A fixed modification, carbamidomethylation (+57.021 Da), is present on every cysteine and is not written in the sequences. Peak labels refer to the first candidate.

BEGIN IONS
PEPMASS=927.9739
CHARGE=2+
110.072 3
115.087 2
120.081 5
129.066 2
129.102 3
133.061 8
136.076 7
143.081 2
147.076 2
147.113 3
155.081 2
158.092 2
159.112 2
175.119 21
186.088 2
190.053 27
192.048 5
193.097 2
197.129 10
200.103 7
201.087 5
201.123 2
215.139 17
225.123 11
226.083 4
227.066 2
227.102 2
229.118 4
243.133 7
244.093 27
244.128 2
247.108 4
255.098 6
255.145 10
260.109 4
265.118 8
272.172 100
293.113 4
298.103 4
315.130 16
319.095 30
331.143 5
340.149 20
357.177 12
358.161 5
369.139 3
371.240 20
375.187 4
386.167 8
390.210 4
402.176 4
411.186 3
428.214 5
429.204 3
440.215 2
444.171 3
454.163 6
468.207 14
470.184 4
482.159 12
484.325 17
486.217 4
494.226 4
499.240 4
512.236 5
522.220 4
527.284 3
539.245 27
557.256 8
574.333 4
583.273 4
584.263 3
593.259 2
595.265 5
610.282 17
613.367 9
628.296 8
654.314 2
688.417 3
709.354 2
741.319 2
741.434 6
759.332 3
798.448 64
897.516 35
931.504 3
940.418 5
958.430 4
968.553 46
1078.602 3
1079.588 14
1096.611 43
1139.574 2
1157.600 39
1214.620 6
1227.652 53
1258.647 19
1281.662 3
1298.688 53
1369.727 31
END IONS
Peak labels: [(175.119, "y1 +R"), (272.172, "y2 +P"), (371.240, "y3 +V"), (484.325, "y4 +L"), (613.367, "y5 +E"), (798.448, "y7 +GQ"), (897.516, "y8 +V"), (968.553, "y9 +A"), (1096.611, "y10 +Q"), (1227.652, "y11 +M"), (1298.688, "y12 +A"), (1369.727, "y13 +A"), (243.133, "b2 +EL"), (358.161, "b3 +D"), (486.217, "b4 +Q"), (557.256, "b5 +A"), (628.296, "b6 +A"), (759.332, "b7 +M"), (958.430, "b9 +QA"), (158.092, "y1-NH3"), (255.145, "y2-NH3"), (1078.602, "y10-H2O"), (1079.588, "y10-NH3"), (1281.662, "y12-NH3"), (225.123, "b2-H2O"), (340.149, "b3-H2O"), (468.207, "b4-H2O"), (539.245, "b5-H2O"), (610.282, "b6-H2O"), (741.319, "b7-H2O"), (940.418, "b9-H2O"), (215.139, "a2"), (115.087, "internal AA-CO"), (143.081, "internal AA"), (186.088, "internal GQ"), (197.129, "internal VP"), (200.103, "internal QA"), (201.123, "internal LD-CO"), (229.118, "internal LD"), (244.093, "internal DQ"), (260.109, "internal MQ"), (315.130, "internal DQA"), (331.143, "internal AMQ"), (357.177, "internal LDQ"), (386.167, "internal DQAA"), (428.214, "internal LDQA")]
Sequence: ELDQAAMQAVGQELVPR
Reliability: very high, 99%
Chemical formula: C78H131N23O27S; Calculated mass: 1853.9305 Da; Backbone bonds with an ion: 14 of 16; Observed mass: 1853.933 Da; Residues whose order the peaks leave open: E1-L2, G11-Q12

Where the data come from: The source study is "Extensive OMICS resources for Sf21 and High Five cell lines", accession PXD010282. The study's record names Spodoptera frugiperda and Trichoplusia ni. Conditions of this sample: strain: Sf21; material: cells; extract: tryptic peptides, high pH reversed-phase prefractionated; method: MaxQuant Andromeda peak list, HCD FTMS. The digesting enzyme was trypsin. Peaks come from MaxQuant's processed lists, in which most multiply charged fragments are given as 1+.